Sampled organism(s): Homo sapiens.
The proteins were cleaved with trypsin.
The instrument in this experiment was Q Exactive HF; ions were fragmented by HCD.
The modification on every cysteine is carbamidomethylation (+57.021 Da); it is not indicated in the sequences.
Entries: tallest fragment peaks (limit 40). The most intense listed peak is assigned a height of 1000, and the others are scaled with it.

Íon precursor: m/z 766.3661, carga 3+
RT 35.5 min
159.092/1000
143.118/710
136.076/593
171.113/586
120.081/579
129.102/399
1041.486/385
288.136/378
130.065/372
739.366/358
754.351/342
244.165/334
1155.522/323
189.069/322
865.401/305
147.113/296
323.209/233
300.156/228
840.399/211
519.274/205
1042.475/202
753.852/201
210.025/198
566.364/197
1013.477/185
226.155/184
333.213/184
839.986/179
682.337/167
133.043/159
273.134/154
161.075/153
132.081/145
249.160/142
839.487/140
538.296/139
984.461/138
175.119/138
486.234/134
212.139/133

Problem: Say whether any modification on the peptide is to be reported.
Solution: Modifications to report: none.

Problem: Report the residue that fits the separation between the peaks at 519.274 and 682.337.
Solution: Here the gap is 163.063, a match for tyrosine (Y) with its residue mass of 163.063.

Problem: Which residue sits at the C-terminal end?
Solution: Lysine (K).

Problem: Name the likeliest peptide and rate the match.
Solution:
#1 GLEWVSGINWNGGSTGYADSVK (confident, 99%)

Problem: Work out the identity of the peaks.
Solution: y1 147.113; y3 333.213; y5 519.274; y6 682.337; y7 739.366; y8 840.399; y10 984.461; y11 1041.486; y12 1155.522; b2 171.113; b3 300.156; b4 486.234; y1-H2O 129.102; a2 143.118; imm. Y 136.076; imm. W 159.092

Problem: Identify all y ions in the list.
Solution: y1, y3, y5, y6, y7, y8, y10, y11 and y12.

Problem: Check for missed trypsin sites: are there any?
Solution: None present.